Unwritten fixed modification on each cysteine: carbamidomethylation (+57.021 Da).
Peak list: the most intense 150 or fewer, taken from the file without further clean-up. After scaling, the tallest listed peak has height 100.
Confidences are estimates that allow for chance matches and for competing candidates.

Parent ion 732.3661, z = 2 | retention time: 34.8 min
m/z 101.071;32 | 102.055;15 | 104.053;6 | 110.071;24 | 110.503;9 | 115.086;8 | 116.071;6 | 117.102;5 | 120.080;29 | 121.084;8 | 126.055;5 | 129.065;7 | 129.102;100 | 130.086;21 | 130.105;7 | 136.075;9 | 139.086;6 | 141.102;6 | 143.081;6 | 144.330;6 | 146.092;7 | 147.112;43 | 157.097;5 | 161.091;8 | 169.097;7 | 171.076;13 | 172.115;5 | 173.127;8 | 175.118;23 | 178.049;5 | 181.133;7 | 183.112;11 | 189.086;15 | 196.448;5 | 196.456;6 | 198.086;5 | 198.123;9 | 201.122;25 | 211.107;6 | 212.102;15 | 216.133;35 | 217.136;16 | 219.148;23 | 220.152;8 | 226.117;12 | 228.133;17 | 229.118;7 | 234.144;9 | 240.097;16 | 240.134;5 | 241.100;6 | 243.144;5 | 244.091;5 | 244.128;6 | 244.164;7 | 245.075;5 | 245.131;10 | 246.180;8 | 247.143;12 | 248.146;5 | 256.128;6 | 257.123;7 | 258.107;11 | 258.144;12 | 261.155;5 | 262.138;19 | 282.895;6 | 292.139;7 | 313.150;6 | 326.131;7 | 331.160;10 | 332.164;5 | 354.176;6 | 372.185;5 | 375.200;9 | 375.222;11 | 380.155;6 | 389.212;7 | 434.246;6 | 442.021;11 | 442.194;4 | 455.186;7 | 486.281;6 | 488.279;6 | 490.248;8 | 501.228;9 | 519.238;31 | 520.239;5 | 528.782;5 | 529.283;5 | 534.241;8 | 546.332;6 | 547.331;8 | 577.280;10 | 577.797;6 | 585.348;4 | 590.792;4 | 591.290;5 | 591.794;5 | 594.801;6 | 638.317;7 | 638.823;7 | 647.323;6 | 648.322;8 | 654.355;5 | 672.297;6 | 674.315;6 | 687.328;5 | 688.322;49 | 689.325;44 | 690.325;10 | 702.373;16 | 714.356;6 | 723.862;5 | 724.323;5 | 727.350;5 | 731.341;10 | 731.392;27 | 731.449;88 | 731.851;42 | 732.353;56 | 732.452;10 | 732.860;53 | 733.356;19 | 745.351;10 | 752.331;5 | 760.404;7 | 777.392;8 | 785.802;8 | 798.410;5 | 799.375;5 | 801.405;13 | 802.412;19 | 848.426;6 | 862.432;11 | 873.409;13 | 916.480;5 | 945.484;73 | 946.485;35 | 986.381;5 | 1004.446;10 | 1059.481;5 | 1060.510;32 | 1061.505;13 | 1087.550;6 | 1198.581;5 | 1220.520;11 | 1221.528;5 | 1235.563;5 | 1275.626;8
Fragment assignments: y1 +K = 147.112, y2 +D = 262.138, y3 +L = 375.222, y4 +D = 490.248, y5 +S = 577.280, y7 +SL = 777.392, y8 +A = 848.426, y9 +P = 945.484, y10 +D = 1060.510, y11(2+) +K = 594.801, y12 +S = 1275.626, y12(2+) = 638.317, b2 +ST = 189.086, b5 +SKD = 519.238, b7 +PA = 687.328, y1-H2O = 129.102, y1-NH3 = 130.086, y2-H2O = 244.128, b2-H2O = 171.076, b3-H2O = 258.107, b5-H2O = 501.228, a2 = 161.091, PAS internal = 256.128, SKD-H2O internal = 313.150, SKD internal = 331.160, y1-H2O 13C = 130.105, b5 13C = 520.239, y12(2+) 13C = 638.823, y9 13C = 946.485, y10 13C = 1061.505
Proposed sequence: STSKDPASLSDLDK (99%)
Molecular formula: C60H102N16O26
Monoisotopic mass: 1462.7151 Da
Matched intensity: 28%
Bonds covered: 11 of 13
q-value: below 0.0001
Protein: Cytosolic phospholipase A2 gamma-like (LOC115595921, A0A671V3E2)
Position in protein: 342-355
Organism: Sparus aurata
Neutral mass: 1462.718 Da
Residues whose order the peaks leave open: S1-T2, S8-L9
Probably mixed in: MLSEMQAENQQR (2+), giving y1 = 175.118, b2 = 245.131, b3 = 332.164, y5 = 674.315, y6 = 745.351, y7 = 873.409, y8 = 1004.446, y10 = 1220.520

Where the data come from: Material from Sparus aurata was analysed. Sample conditions: material: skin mucus; treatment: hypoxia. Enzyme: trypsin. Instrument | Q Exactive.